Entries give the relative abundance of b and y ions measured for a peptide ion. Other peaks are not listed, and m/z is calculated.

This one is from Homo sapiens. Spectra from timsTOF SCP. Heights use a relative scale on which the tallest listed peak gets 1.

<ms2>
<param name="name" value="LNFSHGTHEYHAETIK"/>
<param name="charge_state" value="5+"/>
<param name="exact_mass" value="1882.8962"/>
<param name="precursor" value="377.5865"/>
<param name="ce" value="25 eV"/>
<mass_to_charge>361.245 375.203 490.287 561.324 643.312 698.383 861.446 990.489</mass_to_charge>
<rel_int>0.951 1.000 0.333 0.873 0.784 0.667 0.343 0.333</rel_int>
<assignment>"y3" "b3" "y4" "y5" "y11^2" "y6" "y7" "y8"</assignment>
</ms2>

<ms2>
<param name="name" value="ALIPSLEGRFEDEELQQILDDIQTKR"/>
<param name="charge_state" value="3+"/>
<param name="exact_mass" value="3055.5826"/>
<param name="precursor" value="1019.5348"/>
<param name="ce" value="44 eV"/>
<mass_to_charge>298.213 395.265 404.262 482.297 532.320 595.381 645.404 724.424 760.431 875.458 914.460 978.489 988.542</mass_to_charge>
<rel_int>0.904 1.000 0.848 0.408 0.800 0.072 0.488 0.392 0.952 0.448 0.632 0.648 0.440</rel_int>
<assignment>"b3" "b4" "y3" "b5" "y4" "b6" "y5" "b7" "y6" "y7" "b16^2" "b17^2" "y8"</assignment>
</ms2>

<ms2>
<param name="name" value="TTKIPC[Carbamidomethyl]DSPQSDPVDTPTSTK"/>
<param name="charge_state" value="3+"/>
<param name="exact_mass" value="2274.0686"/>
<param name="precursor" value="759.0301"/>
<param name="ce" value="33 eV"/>
<mass_to_charge>331.198 444.282 452.216 473.248 500.742 530.761 533.293 541.334 564.771 574.278 608.287 634.341 665.801 686.833 701.365 714.327 730.349 749.368 763.861 787.863 816.392 848.436 867.878 903.424 916.404 945.489 972.946 1060.516 1128.535 1147.548 1330.594</mass_to_charge>
<rel_int>1.000 0.720 0.467 0.603 0.486 0.846 0.374 0.182 0.565 0.458 0.715 0.495 0.827 0.448 0.323 0.691 0.378 0.430 0.458 0.463 0.336 0.421 0.406 0.336 0.598 0.556 0.411 0.290 0.150 0.444 0.154</rel_int>
<assignment>"b3" "b4" "b8^2" "y9^2" "b9^2" "y10^2" "y5" "b5" "b10^2" "y11^2" "b11^2" "y6" "b12^2" "y13^2" "b6" "b13^2" "y14^2" "y7" "b14^2" "y15^2" "b7" "y8" "y16^2" "b8" "y17^2" "y9" "y18^2" "y10" "b10" "y11" "b12"</assignment>
</ms2>

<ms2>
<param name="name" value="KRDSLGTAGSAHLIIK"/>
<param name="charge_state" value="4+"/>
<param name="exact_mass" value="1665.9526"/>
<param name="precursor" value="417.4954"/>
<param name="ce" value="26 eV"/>
<mass_to_charge>260.197 329.188 373.281 400.230 419.761 486.365 487.257 487.262 522.775 534.314 591.305 600.346 657.368 694.461 838.515 886.474</mass_to_charge>
<rel_int>0.057 1.000 0.447 0.484 0.623 0.553 0.749 0.710 0.579 0.654 0.830 0.478 0.629 0.365 0.478 0.251</rel_int>
<assignment>"y2" "b6^2" "y3" "b3" "y8^2" "y4" "b10^2" "b4" "b11^2" "y11^2" "b12^2" "b5" "b6" "y6" "y8" "b9"</assignment>
</ms2>

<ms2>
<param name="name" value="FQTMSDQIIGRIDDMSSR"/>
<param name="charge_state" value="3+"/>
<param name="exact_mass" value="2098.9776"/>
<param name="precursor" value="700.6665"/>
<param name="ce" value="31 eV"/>
<mass_to_charge>276.134 377.182 480.223 518.746 595.250 595.254 695.861 710.277 710.281 753.372 753.375 796.888 838.340 862.409 912.933 951.424 976.962</mass_to_charge>
<rel_int>0.844 0.434 0.542 0.824 0.200 0.507 0.532 0.405 0.371 0.454 0.400 0.458 0.293 0.551 1.000 0.044 0.185</rel_int>
<assignment>"b2" "b3" "y4" "y9^2" "y5" "b5" "y12^2" "y6" "b6" "y13^2" "b13^2" "y14^2" "b7" "y15^2" "y16^2" "b8" "y17^2"</assignment>
</ms2>

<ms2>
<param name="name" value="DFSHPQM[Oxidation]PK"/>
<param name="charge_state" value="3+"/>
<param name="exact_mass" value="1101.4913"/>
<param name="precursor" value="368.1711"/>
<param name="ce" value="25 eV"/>
<mass_to_charge>244.166 391.201 519.260 616.312 712.305</mass_to_charge>
<rel_int>0.676 1.000 0.522 0.360 0.654</rel_int>
<assignment>"y2" "y3" "y4" "y5" "b6"</assignment>
</ms2>

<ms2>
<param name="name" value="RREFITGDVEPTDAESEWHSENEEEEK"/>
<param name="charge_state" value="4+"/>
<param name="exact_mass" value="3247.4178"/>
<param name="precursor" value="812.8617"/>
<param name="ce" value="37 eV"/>
<mass_to_charge>276.155 405.198 488.254 497.204 534.241 565.733 777.326 966.950 993.401 1059.990 1130.460</mass_to_charge>
<rel_int>0.830 0.688 0.894 0.418 0.873 0.631 0.518 1.000 0.135 0.716 0.170</rel_int>
<assignment>"y2" "y3" "b8^2" "y8^2" "y4" "y9^2" "y6" "b17^2" "y8" "b18^2" "y9"</assignment>
</ms2>

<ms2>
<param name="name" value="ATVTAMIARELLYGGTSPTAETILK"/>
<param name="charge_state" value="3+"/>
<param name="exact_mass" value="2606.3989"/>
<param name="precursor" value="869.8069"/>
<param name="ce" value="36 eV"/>
<mass_to_charge>436.758 444.245 474.329 480.274 522.779 579.321 587.819 603.371 635.863 669.351 674.408 717.395 745.905 759.407 775.456 872.509 925.007 959.541 960.525 967.506 1060.589 1117.610 1157.635 1168.630 1174.612 1174.631 1270.719 1337.695</mass_to_charge>
<rel_int>1.000 0.419 0.389 0.683 0.461 0.539 0.060 0.353 0.688 0.341 0.533 0.545 0.329 0.413 0.144 0.383 0.503 0.485 0.736 0.629 0.150 0.317 0.168 0.371 0.108 0.323 0.425 0.389</rel_int>
<assignment>"y8^2" "b5" "y4" "y9^2" "b10^2" "b11^2" "y12^2" "y5" "b12^2" "y13^2" "y6" "b13^2" "b14^2" "b8" "y7" "y8" "y17^2" "y9" "y18^2" "b19^2" "y10" "y11" "b11" "y22^2" "b23^2" "y12" "b12" "y13"</assignment>
</ms2>

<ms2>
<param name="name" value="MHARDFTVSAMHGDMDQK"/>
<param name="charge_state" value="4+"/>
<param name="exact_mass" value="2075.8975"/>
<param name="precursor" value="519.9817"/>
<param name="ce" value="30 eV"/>
<mass_to_charge>269.107 275.171 306.140 340.144 379.674 390.198 415.677 430.198 479.732 481.197 516.716 521.239 523.248 558.766 560.232 611.272 636.266 693.287 721.327 758.340 778.840 791.337 830.346 844.361 859.388 901.874 958.456 961.387 1032.424 1045.488 1116.526 1119.456 1247.566</mass_to_charge>
<rel_int>0.157 0.483 0.814 0.427 0.814 0.438 0.567 0.573 0.753 0.702 0.601 0.641 0.567 0.803 0.146 0.371 0.141 1.000 0.511 0.444 0.629 0.112 0.332 0.607 0.416 0.466 0.242 0.573 0.478 0.449 0.270 0.287 0.051</rel_int>
<assignment>"b2" "y2" "b5^2" "b3" "b6^2" "y3" "y7^2" "b7^2" "b8^2" "y8^2" "y9^2" "y4" "b9^2" "b10^2" "y10^2" "b5" "y5" "y6" "b13^2" "b6" "b14^2" "y14^2" "y7" "b15^2" "b7" "b16^2" "b8" "y8" "y9" "b9" "b10" "y10" "b11"</assignment>
</ms2>

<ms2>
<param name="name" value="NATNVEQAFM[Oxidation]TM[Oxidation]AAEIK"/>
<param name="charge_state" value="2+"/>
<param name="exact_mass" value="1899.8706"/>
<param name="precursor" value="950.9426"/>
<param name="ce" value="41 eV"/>
<mass_to_charge>389.239 401.178 460.277 500.246 531.314 629.289 678.349 757.348 779.397 1144.538 1272.596 1401.639</mass_to_charge>
<rel_int>0.772 0.965 0.562 1.000 0.658 0.412 0.351 0.474 0.553 0.193 0.518 0.324</rel_int>
<assignment>"y3" "b4" "y4" "b5" "y5" "b6" "y6" "b7" "y7" "y10" "y11" "y12"</assignment>
</ms2>

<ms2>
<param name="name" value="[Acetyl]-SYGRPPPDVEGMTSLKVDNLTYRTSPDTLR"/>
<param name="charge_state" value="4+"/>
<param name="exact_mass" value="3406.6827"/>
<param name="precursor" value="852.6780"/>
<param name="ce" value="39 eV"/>
<mass_to_charge>389.251 506.236 506.248 599.280 664.801 715.324 718.878 789.410 825.926 889.973 912.421 990.031</mass_to_charge>
<rel_int>0.452 0.253 0.494 1.000 0.374 0.879 0.645 0.488 0.343 0.554 0.217 0.608</rel_int>
<assignment>"y3" "b4" "b9^2" "b11^2" "b12^2" "b13^2" "y12^2" "y7" "y14^2" "y15^2" "b8" "y17^2"</assignment>
</ms2>